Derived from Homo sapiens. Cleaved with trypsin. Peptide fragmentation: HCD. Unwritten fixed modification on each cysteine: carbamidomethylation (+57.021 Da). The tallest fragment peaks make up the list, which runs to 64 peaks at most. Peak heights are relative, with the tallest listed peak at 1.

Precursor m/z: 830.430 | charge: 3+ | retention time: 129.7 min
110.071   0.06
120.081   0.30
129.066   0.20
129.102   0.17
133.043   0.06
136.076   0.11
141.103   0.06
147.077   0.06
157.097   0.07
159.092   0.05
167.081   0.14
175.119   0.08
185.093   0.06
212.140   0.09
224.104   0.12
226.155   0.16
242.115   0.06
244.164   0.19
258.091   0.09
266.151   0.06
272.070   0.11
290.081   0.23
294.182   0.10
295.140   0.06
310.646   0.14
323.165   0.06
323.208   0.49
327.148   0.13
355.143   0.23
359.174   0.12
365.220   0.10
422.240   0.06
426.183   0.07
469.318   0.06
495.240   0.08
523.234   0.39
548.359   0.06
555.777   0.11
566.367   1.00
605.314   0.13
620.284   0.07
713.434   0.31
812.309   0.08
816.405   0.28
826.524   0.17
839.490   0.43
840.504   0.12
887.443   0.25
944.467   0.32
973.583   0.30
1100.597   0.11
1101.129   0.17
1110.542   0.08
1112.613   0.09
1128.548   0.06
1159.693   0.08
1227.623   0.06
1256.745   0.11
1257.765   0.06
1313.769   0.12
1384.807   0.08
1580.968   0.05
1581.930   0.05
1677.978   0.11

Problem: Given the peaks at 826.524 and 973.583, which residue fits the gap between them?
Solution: The residue matching the gap of 147.059 is phenylalanine (F), residue mass 147.068.

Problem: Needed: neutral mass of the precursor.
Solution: Multiplying (m/z − 1.00728) by 3 gives a neutral mass of 2488.268 Da.

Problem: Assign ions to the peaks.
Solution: y2 +PK (244.164) | y4 +PK (469.318) | y5 +P (566.367) | y6 +F (713.434) | y7 +L (826.524) | y8 +F (973.583) | y10 +SV (1159.693) | y11 +P (1256.745) | y12 +G (1313.769) | y13 +A (1384.807) | y16 +PPV (1677.978) | y16++ (839.490) | y21++ (1100.597) | b2 +EC (290.081) | b7 (812.309) | y1-H2O (129.102) | y2-H2O (226.155) | b2-H2O (272.070) | int. GPS-H2O (224.104) | int. GPS (242.115) | int. PAP (266.151) | int. PPV (294.182) | int. PPK (323.208) | int. CPP (355.143) | int. APPV (365.220) | int. PPVAG (422.240) | int. PCPA (426.183) | int. PPCPA (523.234) | int. PPCPAP (620.284) | immonium F (120.081) | immonium C(cam) (133.043)

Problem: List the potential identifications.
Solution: ECPPCPAPPVAGPSVFLFPPKPK (99%)

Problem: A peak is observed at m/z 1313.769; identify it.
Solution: The signal at m/z 1313.769 corresponds to y12, namely the last 12 residues (GPSVFLFPPKPK), charge 1+.

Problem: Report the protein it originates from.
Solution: Immunoglobulin heavy constant gamma 2 (IGHG2, P01859), residues 105 to 127.

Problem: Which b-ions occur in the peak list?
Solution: b2 and b7.